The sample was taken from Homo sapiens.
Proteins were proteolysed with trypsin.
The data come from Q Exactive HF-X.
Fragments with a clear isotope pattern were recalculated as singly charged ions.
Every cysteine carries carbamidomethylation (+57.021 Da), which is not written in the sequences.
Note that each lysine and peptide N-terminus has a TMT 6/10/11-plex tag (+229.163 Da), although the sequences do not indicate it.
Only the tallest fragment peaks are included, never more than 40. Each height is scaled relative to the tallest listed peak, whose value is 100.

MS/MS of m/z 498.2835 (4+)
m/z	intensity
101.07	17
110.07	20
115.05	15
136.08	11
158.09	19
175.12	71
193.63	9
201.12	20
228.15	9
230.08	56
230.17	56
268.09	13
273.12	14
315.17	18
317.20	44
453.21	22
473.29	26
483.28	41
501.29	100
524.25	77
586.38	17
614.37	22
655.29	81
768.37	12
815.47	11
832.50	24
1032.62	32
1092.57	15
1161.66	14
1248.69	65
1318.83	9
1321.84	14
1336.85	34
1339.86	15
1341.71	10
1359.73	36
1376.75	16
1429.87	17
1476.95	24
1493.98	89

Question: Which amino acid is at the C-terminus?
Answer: Arginine (R).

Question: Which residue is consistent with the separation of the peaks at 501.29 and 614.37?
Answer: Measured gap 113.08 versus residue mass 113.08: a match to leucine or isoleucine (L/I).

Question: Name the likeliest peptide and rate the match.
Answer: SPSLQSETVHYKR, 99%

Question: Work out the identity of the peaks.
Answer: b3 501.29, y1 175.12, y8 1248.69, whole tag 230.17, b1 317.20, b3-H2O 483.28, y9-NH3 1359.73, y6 1032.62, a3 473.29, y4 832.50, b4 614.37, SL internal 201.12, imm H 110.07, y1-NH3 158.09, imm Q 101.07, a4 586.38, y9 1376.75, y7 1161.66, imm Y 136.08, y4-NH3 815.47

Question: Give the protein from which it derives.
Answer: E3 ubiquitin-protein ligase MGRN1 (MGRN1, O60291), residues 153 to 165.

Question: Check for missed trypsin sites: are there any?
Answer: 1 left uncut: after K12.

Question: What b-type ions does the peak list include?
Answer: b1, b3 and b4.

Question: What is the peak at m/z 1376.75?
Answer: m/z 1376.75 is labelled y9, which refers to the last 9 residues (QSETVHYKR), charge 1+.